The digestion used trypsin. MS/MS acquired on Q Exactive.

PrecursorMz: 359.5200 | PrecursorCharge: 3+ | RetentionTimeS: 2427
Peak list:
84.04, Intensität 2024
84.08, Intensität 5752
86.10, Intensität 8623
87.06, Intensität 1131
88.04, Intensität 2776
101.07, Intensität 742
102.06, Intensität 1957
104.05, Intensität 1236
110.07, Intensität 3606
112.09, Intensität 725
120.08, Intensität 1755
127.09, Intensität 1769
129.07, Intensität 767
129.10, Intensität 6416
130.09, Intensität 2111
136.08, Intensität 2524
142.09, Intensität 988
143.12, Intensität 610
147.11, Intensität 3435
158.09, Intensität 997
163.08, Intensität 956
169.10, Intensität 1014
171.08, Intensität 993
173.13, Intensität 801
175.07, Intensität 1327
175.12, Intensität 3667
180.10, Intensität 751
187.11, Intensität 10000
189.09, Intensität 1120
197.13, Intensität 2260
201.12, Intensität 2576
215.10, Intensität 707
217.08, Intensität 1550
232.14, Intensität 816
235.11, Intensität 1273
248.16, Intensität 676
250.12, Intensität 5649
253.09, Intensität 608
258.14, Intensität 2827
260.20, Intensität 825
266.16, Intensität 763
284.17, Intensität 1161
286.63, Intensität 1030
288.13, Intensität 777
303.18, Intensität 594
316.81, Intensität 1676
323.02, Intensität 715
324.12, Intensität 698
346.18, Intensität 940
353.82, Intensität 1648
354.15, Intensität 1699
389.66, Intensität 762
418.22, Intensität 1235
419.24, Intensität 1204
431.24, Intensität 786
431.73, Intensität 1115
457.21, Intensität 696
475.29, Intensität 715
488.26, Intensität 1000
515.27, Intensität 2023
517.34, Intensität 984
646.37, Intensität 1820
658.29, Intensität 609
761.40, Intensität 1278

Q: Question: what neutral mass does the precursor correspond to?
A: Applying (m/z − 1.00728) × 3 yields 1075.538 Da.

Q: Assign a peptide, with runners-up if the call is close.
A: DVTDEEKLK 99%

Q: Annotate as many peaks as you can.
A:
imm. E-H2O	84.04
imm. K-NH3	84.08
imm. L/I	86.10
a1	88.04
imm. E	102.06
y1-H2O	129.10
y1-NH3	130.09
y1	147.11
a2	187.11
b2	215.10
y2	260.20
y7++	431.73
b8-NH3++	457.21
y4	517.34
y5	646.37
y6	761.40

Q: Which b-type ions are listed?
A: b2.